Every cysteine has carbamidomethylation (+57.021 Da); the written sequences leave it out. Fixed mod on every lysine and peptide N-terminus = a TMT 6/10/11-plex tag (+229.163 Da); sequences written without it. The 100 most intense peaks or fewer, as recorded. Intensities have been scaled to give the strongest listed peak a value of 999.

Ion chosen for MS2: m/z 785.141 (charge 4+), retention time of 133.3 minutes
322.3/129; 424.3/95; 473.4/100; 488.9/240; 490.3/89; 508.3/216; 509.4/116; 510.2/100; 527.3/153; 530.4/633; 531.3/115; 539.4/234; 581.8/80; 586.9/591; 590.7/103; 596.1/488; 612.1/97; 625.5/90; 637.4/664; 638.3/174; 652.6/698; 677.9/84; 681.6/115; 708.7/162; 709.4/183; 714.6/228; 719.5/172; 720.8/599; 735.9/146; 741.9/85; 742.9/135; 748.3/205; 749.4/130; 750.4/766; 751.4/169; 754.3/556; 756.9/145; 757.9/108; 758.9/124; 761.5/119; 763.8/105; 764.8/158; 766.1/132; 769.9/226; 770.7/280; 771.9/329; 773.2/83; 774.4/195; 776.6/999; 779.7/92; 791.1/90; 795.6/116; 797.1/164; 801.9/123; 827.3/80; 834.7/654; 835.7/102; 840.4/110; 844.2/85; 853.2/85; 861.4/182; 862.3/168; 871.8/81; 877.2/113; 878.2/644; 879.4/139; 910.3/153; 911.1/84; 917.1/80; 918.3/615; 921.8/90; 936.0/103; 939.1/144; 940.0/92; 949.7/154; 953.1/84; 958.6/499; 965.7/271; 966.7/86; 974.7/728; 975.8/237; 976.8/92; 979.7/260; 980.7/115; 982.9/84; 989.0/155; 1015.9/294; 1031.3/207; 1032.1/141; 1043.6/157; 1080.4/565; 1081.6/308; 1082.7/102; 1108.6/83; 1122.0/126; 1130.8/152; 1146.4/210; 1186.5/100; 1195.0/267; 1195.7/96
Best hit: HPN[Ammonia-loss]GTQETILLNHTFNETQIEWFR
Chance of being right: 50%
Lower-ranked matches: HPNGTQ[Ammonia-loss]ETILLNHTFNETQIEWFR (20%)
Too few site-determining ions to place the modification firmly.
Ions assigned (first sequence):
750.4: y5
974.7: y15^2
652.6: b10^2
637.4: y4
834.7: b13^2 or b20^3
918.3: y14^2
720.8: b17^3
1080.4: b17^2
754.3: b18^3
958.6: b15^2
596.1: b9^2
1015.9: b16^2
979.7: y7
488.9: b7^2
508.3: y3
1146.4: y18^2
1031.3: y16^2
861.4: y13^2 or y6-NH3
638.3: y4+i
719.5: b5
751.4: y5+i
1130.8: b18^2
766.1: b12^2
322.3: y2
980.7: y7+i
1108.6: y8

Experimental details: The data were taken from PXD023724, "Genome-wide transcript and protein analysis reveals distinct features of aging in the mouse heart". The specimen is from Mus musculus. Experimental condition: strain: Diversity Outbred; material: heart; mixed in run: 10 mice of ages 6, 12 and 18 months, both sexes. Digest: trypsin. Recorded with CID fragmentation (instrument: Orbitrap Fusion). Expect fragment mass errors of up to 0.5 m/z.